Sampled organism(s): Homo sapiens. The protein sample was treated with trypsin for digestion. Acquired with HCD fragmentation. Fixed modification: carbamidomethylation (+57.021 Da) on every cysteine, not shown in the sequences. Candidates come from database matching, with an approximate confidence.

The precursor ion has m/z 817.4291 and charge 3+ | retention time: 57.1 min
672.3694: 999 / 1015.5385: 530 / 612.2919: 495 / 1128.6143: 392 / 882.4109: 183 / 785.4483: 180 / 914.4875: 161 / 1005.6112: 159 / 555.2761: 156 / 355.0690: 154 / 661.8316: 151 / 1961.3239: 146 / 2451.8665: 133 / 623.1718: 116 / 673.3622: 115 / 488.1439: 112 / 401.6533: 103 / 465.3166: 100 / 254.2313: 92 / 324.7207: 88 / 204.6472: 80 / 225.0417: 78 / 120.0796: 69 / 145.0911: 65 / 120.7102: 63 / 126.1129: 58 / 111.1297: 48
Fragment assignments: {"y6": 672.3694, "y9": 1015.5385, "b11(2+)": 612.2919, "y10": 1128.6143, "b8": 882.4109, "y7": 785.4483, "y8": 914.4875, "b10(2+)": 555.2761, "b12(2+)": 661.8316}
Peptide candidates: {"Q(+0.98)CGHLITAVQNVITELPVNSQK": "likely, 80%", "QCGHLITAVQ(+0.98)NVITELPVNSQK": "long shot, 5%"}
Positional isomers that this scan does not fully resolve.
Protein: Ankyrin repeat, SAM and basic leucine zipper domain-containing protein 1 (ASZ1, Q8WWH4)
Protein positions: 366-387
Species: Homo sapiens